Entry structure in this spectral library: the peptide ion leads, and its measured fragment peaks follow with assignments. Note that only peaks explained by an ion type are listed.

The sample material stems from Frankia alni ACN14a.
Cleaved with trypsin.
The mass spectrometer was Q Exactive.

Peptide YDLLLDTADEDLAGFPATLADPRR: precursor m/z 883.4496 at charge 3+
187.144 : 7.3 internal-TL-CO
199.181 : 14.5 internal-LL-CO
201.124 : 7.8 internal-DL-CO
214.641 : 7.6 y3++
215.139 : 8.5 internal-TL
227.175 : 13.0 internal-LL
229.119 : 9.6 internal-DL
251.103 : 9.7 a2
279.098 : 45.8 b2
342.203 : 12.6 internal-DLL
392.182 : 54.2 b3
411.251 : 7.3 y3-NH3
428.273 : 100.0 y3
477.271 : 7.2 a4
498.782 : 8.4 y9++
505.267 : 11.5 b4
569.293 : 13.7 internal-PATLAD
692.890 : 23.3 y13++
750.407 : 7.8 y14++
814.924 : 18.0 y15++
872.433 : 12.4 y16++
907.956 : 13.9 y17++
958.484 : 34.2 y18++
979.535 : 8.7 y9-NH3
996.556 : 8.8 y9
1007.488 : 8.2 y19-NH3++
1015.994 : 45.4 y19++
1063.531 : 6.8 y20-H2O++
1072.538 : 53.0 y20++
1129.084 : 18.4 y21++
1183.620 : 5.8 y11-NH3
1185.632 : 7.6 y22++
Posterior probability: 90%

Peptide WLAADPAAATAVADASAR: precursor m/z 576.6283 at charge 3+
141.102 : 7.4 internal-PA-CO
143.082 : 10.0 internal-AA
143.118 : 12.4 internal-AV-CO
145.097 : 7.0 internal-AT-CO
155.082 : 11.7 internal-AT-H2O
159.092 : 42.8 immonium W
169.097 : 12.9 internal-PA
171.113 : 10.6 internal-AV
173.092 : 11.4 internal-AT
175.119 : 30.7 y1
240.134 : 14.6 internal-PAA
246.155 : 8.3 y2
258.108 : 10.3 internal-AAD
272.175 : 71.7 a2
300.171 : 27.2 b2
311.171 : 9.5 internal-PAAA
333.188 : 8.5 y3
371.207 : 10.3 b3
404.225 : 65.6 y4
519.252 : 47.2 y5
557.272 : 20.4 b5
590.290 : 100.0 y6
654.325 : 9.0 b6
689.358 : 79.9 y7
725.362 : 31.2 b7
760.396 : 42.4 y8
796.398 : 23.5 b8
861.442 : 28.3 y9
867.441 : 9.1 b9
914.472 : 10.1 y10-H2O
932.479 : 15.0 y10
950.468 : 9.8 b10-H2O
985.505 : 7.7 y11-H2O
1003.520 : 7.0 y11
Posterior probability: 99%

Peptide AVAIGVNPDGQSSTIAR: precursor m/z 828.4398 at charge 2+
129.102 : 4.1 internal-GV-CO
143.118 : 11.1 a2
157.096 : 2.1 internal-GV
157.134 : 9.7 internal-AI-CO
171.113 : 27.9 b2
175.119 : 9.6 y1
185.128 : 3.5 internal-AI
214.118 : 3.0 internal-VN
242.150 : 59.4 b3
246.156 : 6.8 y2
270.181 : 1.6 internal-IGV
271.140 : 4.7 internal-GVN
327.239 : 8.3 a4
341.219 : 5.4 internal-VAIG
355.233 : 3.7 b4
359.241 : 2.4 y3
384.222 : 4.0 internal-IGVN
384.261 : 4.5 a5
412.254 : 12.9 b5
483.329 : 4.8 a6
511.328 : 5.2 b6
516.260 : 11.7 y10++
547.320 : 3.5 y5
573.279 : 6.5 y11++
634.354 : 8.1 y6
743.392 : 14.4 y15++
762.407 : 2.7 y7
819.432 : 35.7 y8
934.460 : 6.9 y9
1013.501 : 3.3 y10-H2O
1014.497 : 3.9 y10-H2O M+1
1031.512 : 100.0 y10
1127.553 : 3.2 y11-H2O
1128.533 : 4.8 y11-NH3
1145.554 : 53.0 y11
1244.628 : 11.9 y12
1301.646 : 46.3 y13
1414.725 : 4.3 y14
1485.764 : 2.6 y15
Posterior probability: 99%

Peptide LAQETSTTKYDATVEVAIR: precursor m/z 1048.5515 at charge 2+
157.133 : 2.8 a2
175.119 : 20.9 y1
185.129 : 9.5 b2
200.102 : 6.5 internal-AQ
230.149 : 2.4 internal-TK
258.108 : 15.0 internal-QE
288.203 : 5.1 y2
313.187 : 19.8 b3
329.147 : 8.5 internal-AQE
341.145 : 6.9 internal-QET-H2O
342.215 : 2.7 y3-NH3
359.158 : 10.2 internal-QET
359.240 : 13.5 y3
414.234 : 4.9 a4
430.193 : 5.0 internal-AQET
442.231 : 12.4 b4
458.308 : 22.2 y4
525.266 : 7.5 b5-H2O
543.277 : 11.6 b5
587.351 : 15.3 y5
612.297 : 6.5 b6-H2O
630.305 : 4.9 b6
686.424 : 8.2 y6
713.346 : 5.2 b7-H2O
777.413 : 5.9 y14++
787.475 : 14.0 y7
814.390 : 7.1 b8-H2O
827.936 : 24.3 y15++
858.504 : 43.2 y8
883.461 : 2.9 y16-H2O++
892.455 : 17.8 y16++
947.476 : 8.1 y17-H2O++
947.972 : 20.6 y17-NH3++
956.491 : 25.7 y17++
973.531 : 44.5 y9
992.009 : 17.2 y18++
1039.543 : 32.9 prec-H2O++
1105.554 : 5.3 b10-H2O
1123.567 : 12.5 b10
1136.595 : 100.0 y10
1238.583 : 11.6 b11
1264.693 : 54.8 y11
1309.628 : 2.5 b12
1365.740 : 49.7 y12
1466.782 : 31.9 y13
1509.758 : 2.4 b14
1535.804 : 2.5 y14-H2O
1553.819 : 49.4 y14
1638.792 : 6.8 b15
1654.866 : 32.0 y15
1783.917 : 15.3 y16
Posterior probability: 99%